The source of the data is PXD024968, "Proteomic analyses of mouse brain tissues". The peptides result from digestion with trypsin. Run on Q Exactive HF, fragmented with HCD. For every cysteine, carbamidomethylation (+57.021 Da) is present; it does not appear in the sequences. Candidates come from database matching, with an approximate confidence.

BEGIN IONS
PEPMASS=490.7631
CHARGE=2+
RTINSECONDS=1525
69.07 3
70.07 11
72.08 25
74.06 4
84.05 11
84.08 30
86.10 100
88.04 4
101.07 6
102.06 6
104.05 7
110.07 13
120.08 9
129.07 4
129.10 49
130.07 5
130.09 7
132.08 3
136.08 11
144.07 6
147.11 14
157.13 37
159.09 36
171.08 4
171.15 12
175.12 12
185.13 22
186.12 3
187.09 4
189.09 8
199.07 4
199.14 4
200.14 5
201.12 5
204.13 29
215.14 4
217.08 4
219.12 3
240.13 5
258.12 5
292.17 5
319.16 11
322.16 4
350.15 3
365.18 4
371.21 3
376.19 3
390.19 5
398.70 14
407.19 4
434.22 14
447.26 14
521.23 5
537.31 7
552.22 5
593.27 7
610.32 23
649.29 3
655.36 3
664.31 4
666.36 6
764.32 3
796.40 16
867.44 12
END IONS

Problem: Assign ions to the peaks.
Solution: Imm-K-NH3 = 84.08, Imm-L/I = 86.10, Imm-D = 88.04, y1-H2O = 129.10, y1-NH3 = 130.09, Imm-Y = 136.08, y1 = 147.11, a2 = 157.13, Imm-W = 159.09, b2 = 185.13, y2-H2O = 186.12, y2 = 204.13, int(AW) = 258.12, int(YK) = 292.17, y3 = 319.16, int(WY-CO) = 322.16, int(WY) = 350.15, b3 = 371.21, y6-NH3++ = 390.19, y6++ = 398.70, int(YKD) = 407.19, y7++ = 434.22, y4 = 447.26, int(WYKD) = 593.27, y5 = 610.32, y6 = 796.40, y7 = 867.44

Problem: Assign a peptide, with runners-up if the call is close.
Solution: IAWYKDGK
ID confidence: 99%

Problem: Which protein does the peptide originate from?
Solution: Titin (Ttn, A2ASS6), residues 1324 to 1331.